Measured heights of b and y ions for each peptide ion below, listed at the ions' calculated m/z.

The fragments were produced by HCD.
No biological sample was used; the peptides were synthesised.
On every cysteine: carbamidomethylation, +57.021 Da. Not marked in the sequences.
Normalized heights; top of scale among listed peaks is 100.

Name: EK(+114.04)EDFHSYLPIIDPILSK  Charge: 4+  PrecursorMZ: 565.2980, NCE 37
147.113 16 y(1)
234.145 25 y(2)
279.186 22 y(5)(2+)
336.700 3 y(6)(2+)
347.229 44 y(3)
372.188 4 b(2)
393.242 2 y(7)(2+)
450.696 4 b(6)(2+)
460.313 13 y(4)
494.212 13 b(7)(2+)
501.230 4 b(3)
557.366 100 y(5)
575.744 21 b(8)(2+)
616.257 5 b(4)
632.286 30 b(9)(2+)
672.393 31 y(6)
680.812 10 b(10)(2+)
737.354 1 b(11)(2+)
763.326 4 b(5)
785.477 23 y(7)
898.561 2 y(8)
900.385 3 b(6)
987.417 3 b(7)
1150.480 7 b(8)
1263.564 10 b(9)

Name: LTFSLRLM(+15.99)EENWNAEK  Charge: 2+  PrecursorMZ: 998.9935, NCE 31
147.113 100 y(1)
215.139 38 b(2)
276.155 71 y(2)
347.193 99 y(3)
449.239 23 b(4)
461.235 64 y(4)
647.315 37 y(5)
718.425 37 b(6)
761.358 32 y(6)
768.879 23 b(12)(2+)
861.419 27 b(14)(2+)
890.400 30 y(7)
942.451 17 y(15)(2+)
1019.443 16 y(8)
1107.587 16 b(9)
1236.629 29 b(10)
1350.672 61 b(11)
1536.752 23 b(12)
1650.794 13 b(13)

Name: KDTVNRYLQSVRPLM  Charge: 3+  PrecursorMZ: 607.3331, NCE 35
150.058 6 y(1)
244.129 6 b(2)
263.142 2 y(2)
345.177 1 b(3)
357.698 1 b(6)(2+)
360.195 7 y(3)
439.230 1 b(7)(2+)
495.772 2 b(8)(2+)
516.296 3 y(4)
559.801 1 b(9)(2+)
603.317 2 b(10)(2+)
615.365 3 y(5)
631.856 3 y(10)(2+)
652.852 1 b(11)(2+)
688.877 14 y(11)(2+)
702.397 11 y(6)
714.389 2 b(6)
730.902 1 b(12)(2+)
738.411 15 y(12)(2+)
788.935 65 y(13)(2+)
830.455 11 y(7)
846.448 100 y(14)(2+)
943.539 3 y(8)
1106.603 4 y(9)

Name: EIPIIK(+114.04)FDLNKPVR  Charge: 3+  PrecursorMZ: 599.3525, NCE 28
175.119 6 y(1)
243.134 10 b(2)
363.735 4 y(6)(2+)
371.240 8 y(3)
494.782 4 y(8)(2+)
499.335 2 y(4)
566.355 4 b(5)
613.378 2 y(5)
615.851 17 y(9)(2+)
672.393 40 y(10)(2+)
726.462 2 y(6)
728.935 12 y(11)(2+)
777.462 100 y(12)(2+)
988.557 4 y(8)

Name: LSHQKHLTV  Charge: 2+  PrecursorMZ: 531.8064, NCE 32
110.071 36 imm H
118.086 4 y(1)
201.123 19 b(2)
219.134 69 y(2)
332.218 5 y(3)
338.182 27 b(3)
366.201 27 b(6)(2+)
422.743 86 b(7)(2+)
431.748 100 y(7)(2+)
469.277 20 y(4)
473.267 61 b(8)(2+)
475.264 63 y(8)(2+)
594.336 14 b(5)
597.372 20 y(5)
725.430 26 y(6)
731.395 16 b(6)
844.479 26 b(7)
862.489 14 y(7)
949.521 7 y(8)

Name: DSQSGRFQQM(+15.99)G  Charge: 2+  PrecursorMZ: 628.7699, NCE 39
203.066 49 b(2)
223.075 100 y(2)
331.125 18 b(3)
351.133 15 y(3)
389.678 3 b(7)(2+)
418.157 11 b(4)
453.707 7 b(8)(2+)
517.736 7 b(9)(2+)
631.279 43 b(6)
778.348 19 b(7)
782.361 4 y(6)
839.383 28 y(7)
906.406 54 b(8)
926.415 54 y(8)
1034.465 31 b(9)
1054.474 6 y(9)

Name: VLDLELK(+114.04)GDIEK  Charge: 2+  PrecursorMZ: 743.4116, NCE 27
147.113 18 y(1)
213.160 47 b(2)
276.155 16 y(2)
328.187 97 b(3)
389.239 17 y(3)
441.271 13 b(4)
458.759 5 y(7)(2+)
504.266 10 y(4)
523.280 6 y(8)(2+)
561.288 100 y(5)
570.313 35 b(5)
579.822 25 y(9)(2+)
637.335 62 y(10)(2+)
683.397 15 b(6)
693.877 41 y(11)(2+)
803.426 74 y(6)
916.510 87 y(7)
925.535 25 b(7)
982.557 3 b(8)
1045.552 82 y(8)
1097.584 6 b(9)
1158.636 34 y(9)
1210.668 6 b(10)
1273.663 90 y(10)
1339.710 6 b(11)
1386.747 5 y(11)

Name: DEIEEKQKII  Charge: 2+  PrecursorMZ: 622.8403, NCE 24
132.102 2 y(1)
245.077 26 b(2)
245.186 15 y(2)
358.161 10 b(3)
373.281 4 y(3)
444.263 3 y(7)(2+)
487.203 6 b(4)
500.751 10 b(8)(2+)
500.806 14 y(8)(2+)
557.293 100 b(9)(2+)
565.327 7 y(9)(2+)
616.246 4 b(5)
629.434 5 y(5)
744.341 2 b(6)
758.477 6 y(6)
872.400 8 b(7)
887.520 14 y(7)
1000.495 19 b(8)
1113.579 1 b(9)

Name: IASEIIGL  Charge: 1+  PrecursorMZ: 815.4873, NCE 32
132.102 1 y(1)
185.128 13 b(2)
189.123 2 y(2)
272.160 10 b(3)
302.207 5 y(3)
401.203 100 b(4)
514.287 48 b(5)
627.371 2 b(6)
684.393 3 b(7)

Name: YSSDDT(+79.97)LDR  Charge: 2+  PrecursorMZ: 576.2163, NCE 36
175.119 100 y(1)
251.103 31 b(2)
290.146 18 y(2)
403.230 42 y(3)
901.330 19 y(7)
988.362 19 y(8)